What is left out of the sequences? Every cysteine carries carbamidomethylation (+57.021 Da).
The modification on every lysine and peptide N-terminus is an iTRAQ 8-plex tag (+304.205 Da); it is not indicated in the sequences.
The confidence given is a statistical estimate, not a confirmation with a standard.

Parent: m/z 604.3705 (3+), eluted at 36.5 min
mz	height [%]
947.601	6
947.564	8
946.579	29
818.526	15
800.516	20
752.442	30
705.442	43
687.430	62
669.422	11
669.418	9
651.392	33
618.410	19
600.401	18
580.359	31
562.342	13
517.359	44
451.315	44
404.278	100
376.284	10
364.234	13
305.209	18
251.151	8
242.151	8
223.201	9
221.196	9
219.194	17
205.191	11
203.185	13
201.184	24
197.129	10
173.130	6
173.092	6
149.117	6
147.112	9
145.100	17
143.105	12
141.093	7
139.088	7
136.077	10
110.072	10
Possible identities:
  VITSLQLTAEK	0.99
Modified residues: only the fixed ones
Mass error: -7.1 ppm
Protein: Peroxiredoxin-6 (PRDX6, A0ABI7WE97)
Residues: 185-195
Protein's organism: Felis catus
Peaks accounted for: 173.092 [TA internal]; 242.151 [LQ internal]; 305.209 [tag ion]; 376.284 [a1]; 404.278 [b1]; 451.315 [y1]; 517.359 [b2]; 562.342 [y2-H2O]; 580.359 [y2]; 600.401 [b3-H2O]; 618.410 [b3]; 651.392 [y3]; 687.430 [b4-H2O]; 705.442 [b4]; 752.442 [y4]; 800.516 [b5-H2O]; 818.526 [b5]; 946.579 [b6]

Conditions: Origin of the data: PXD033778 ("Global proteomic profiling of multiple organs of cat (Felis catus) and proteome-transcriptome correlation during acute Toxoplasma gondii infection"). The sample comes from Felis catus. Conditions of this sample: time: 7 days post-infection. Protease: trypsin. Measured on TripleTOF 5600.